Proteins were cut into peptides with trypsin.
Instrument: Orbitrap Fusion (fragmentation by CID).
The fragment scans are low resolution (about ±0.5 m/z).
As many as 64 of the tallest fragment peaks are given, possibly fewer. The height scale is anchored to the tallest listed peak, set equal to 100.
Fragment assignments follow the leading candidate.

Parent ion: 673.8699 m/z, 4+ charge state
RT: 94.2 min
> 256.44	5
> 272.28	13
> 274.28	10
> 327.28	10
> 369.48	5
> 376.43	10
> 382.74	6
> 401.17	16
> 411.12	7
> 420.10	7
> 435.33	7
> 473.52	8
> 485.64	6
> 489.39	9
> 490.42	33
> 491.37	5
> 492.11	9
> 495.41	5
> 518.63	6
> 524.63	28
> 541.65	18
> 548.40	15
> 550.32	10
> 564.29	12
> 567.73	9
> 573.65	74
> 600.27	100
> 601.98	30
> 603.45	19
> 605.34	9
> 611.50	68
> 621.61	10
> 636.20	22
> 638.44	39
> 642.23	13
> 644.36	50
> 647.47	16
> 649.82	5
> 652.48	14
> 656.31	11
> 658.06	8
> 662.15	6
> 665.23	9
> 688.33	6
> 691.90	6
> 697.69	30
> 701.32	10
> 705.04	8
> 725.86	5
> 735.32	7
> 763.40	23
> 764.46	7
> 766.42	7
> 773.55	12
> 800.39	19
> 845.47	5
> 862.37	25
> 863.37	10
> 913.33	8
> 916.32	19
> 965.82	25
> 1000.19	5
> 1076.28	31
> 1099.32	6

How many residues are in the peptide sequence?
Residue count: 16.

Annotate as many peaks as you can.
376.43 [y1]; 490.42 [y2]; 603.45 [y3]; 763.40 [y4]; 495.41 [b2]; 369.48 [b4^2+]; 524.63 [b9^3+]; 573.65 [b10^3+]; 916.32 [b11^2+]; 965.82 [b12^2+]; 644.36 [b12^3+]; 697.69 [b13^3+]; 845.47 [y5-NH3]; 862.37 [y5 or y10^2+]; 491.37 [y2 isotope]; 764.46 [y4 isotope]

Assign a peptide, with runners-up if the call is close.
(+229.16)-QHQNTMEDK(+229.16)FIVC(+57.02)LNK(+229.16)
How sure: 0.99

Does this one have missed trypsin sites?
Yes; the enzyme missed 1, after K9.

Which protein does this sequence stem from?
DNA-dependent protein kinase catalytic subunit (PRKDC, P78527), residues 2351 to 2366.